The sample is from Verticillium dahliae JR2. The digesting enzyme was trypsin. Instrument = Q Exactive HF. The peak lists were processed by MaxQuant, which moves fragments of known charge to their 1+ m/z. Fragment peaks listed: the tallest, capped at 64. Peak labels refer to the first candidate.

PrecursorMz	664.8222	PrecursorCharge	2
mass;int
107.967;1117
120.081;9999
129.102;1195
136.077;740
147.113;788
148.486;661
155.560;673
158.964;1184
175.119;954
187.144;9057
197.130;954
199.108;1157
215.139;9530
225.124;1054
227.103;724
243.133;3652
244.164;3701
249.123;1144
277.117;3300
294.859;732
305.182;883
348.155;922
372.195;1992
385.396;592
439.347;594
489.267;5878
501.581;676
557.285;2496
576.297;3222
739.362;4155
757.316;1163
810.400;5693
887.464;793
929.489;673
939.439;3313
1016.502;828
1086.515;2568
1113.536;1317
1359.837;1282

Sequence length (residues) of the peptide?
Its length is 12 residues.

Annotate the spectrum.
immonium F: 120.08
a2: 215.14
y5: 489.27
y8: 810.40
y7: 739.36
b2: 243.13
y9: 939.44
int. FE: 277.12
y6: 576.30
y10: 1086.52
b3-H2O: 372.20
y1-H2O: 129.10
int. FE-CO: 249.12
b2-H2O: 225.12
int. FEA: 348.16
y3: 305.18
y1: 147.11
immonium Y: 136.08

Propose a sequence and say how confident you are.
ELFEAYSPSSAK 99%

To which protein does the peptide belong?
RRM domain-containing protein (BJF96_g2511, A0A2J8FCL4), residues 252 to 263.

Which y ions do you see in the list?
y1, y3, y5, y6, y7, y8, y9 and y10.